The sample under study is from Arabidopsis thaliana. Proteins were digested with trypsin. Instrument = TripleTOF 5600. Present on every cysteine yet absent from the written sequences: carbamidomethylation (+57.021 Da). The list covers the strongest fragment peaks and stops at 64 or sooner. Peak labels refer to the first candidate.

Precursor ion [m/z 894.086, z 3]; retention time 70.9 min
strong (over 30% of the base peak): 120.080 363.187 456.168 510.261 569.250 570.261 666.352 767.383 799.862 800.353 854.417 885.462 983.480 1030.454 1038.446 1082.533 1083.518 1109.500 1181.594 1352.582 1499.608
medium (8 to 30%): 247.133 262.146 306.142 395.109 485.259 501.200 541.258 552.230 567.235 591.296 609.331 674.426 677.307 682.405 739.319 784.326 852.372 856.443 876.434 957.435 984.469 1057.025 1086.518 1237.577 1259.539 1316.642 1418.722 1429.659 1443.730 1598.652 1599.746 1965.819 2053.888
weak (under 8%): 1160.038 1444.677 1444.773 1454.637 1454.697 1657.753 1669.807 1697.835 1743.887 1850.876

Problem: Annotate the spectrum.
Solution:
363.19	y3 +TDK
510.26	y4 +F
609.33	y5 +V
666.35	y6 +G
767.38	y7 +T
854.42	y8 +S
983.48	y9 +E
1082.53	y10 +V
1181.59	y11 +V
591.30	y11(2+)
456.17	b4
569.25	b5 +I
1038.45	b9
1109.50	b10 +A
1352.58	b13 +GAD
552.23	b5-NH3
2053.89	b20-H2O
541.26	a5
120.08	imm(F)

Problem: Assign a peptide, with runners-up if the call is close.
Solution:
  NPEDIPWGEAGADFVVESTGVFTDK (0.99)

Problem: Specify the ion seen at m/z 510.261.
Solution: m/z 510.261 corresponds to y4, i.e. the last 4 residues (FTDK), charge 1+.

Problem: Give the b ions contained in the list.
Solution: b4, b5, b9, b10 and b13.